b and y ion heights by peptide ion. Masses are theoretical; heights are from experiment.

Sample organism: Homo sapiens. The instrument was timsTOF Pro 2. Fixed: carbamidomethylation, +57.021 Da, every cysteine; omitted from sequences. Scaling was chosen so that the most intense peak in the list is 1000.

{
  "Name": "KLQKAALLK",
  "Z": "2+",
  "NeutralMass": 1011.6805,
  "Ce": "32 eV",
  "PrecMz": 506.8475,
  "mz_array": [370.24, 373.28, 444.32, 498.34, 515.36, 569.38, 643.45, 753.50, 771.51, 866.58, 884.59],
  "intensity_array": [571, 610, 844, 675, 1000, 805, 584, 312, 312, 130, 130],
  "label": ["b3", "y3", "y4", "b4", "y5", "b5", "y6", "b7", "y7", "b8", "y8"]
}

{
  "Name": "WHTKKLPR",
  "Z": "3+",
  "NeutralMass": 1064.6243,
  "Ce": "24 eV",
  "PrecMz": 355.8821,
  "mz_array": [272.17, 324.15, 385.26, 425.19, 513.35, 641.45, 681.38, 742.49],
  "intensity_array": [1000, 881, 576, 407, 763, 949, 356, 390],
  "label": ["y2", "b2", "y3", "b3", "y4", "y5", "b5", "y6"]
}

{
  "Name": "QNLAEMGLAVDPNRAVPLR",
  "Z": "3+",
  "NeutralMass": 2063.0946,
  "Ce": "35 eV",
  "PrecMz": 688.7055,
  "mz_array": [356.19, 385.26, 427.23, 461.78, 519.30, 555.36, 568.83, 604.35, 660.89, 689.40, 754.92, 854.96, 968.53, 1037.59],
  "intensity_array": [115, 276, 667, 1000, 253, 310, 345, 402, 299, 437, 322, 345, 356, 264],
  "label": ["b3", "y3", "b4", "y8^2+", "y9^2+", "y5", "y10^2+", "y11^2+", "y12^2+", "y13^2+", "y14^2+", "y16^2+", "y18^2+", "y9"]
}

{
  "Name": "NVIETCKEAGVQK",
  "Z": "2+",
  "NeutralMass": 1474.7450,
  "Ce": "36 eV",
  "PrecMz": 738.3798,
  "mz_array": [275.17, 327.20, 431.26, 456.25, 557.29, 631.34, 759.44, 919.47, 1020.51, 1045.50, 1149.56, 1201.59, 1262.64],
  "intensity_array": [907, 722, 185, 426, 426, 278, 1000, 667, 222, 185, 537, 593, 426],
  "label": ["y2", "b3", "y4", "b4", "b5", "y6", "y7", "y8", "y9", "b9", "y10", "b11", "y11"]
}